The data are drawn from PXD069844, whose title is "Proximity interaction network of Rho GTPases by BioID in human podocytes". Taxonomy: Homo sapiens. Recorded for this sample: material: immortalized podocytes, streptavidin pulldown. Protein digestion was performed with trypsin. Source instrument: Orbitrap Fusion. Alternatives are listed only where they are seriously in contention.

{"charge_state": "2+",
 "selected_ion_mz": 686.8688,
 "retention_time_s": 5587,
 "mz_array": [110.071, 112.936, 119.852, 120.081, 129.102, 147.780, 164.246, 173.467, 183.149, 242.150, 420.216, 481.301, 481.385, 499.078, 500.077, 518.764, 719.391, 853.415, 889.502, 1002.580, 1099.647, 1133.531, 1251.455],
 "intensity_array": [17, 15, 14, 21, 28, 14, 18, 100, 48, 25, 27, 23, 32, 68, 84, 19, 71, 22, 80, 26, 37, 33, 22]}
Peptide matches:
1. GSEPLGISIVSGEK (prob. 0.90)
Chemical formula: C59H101N15O22
Precursor error: -1.1 ppm
Matched intensity: 32%
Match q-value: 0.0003
Species: Homo sapiens
Residues the ladder does not order: G1-E3, G6-I7, S8-V10, S11-K14
Marked peaks: 129.102 is y1-H2O | 420.216 is y4 | 719.391 is y7 | 889.502 is y9 | 1002.580 is y10 | 1099.647 is y11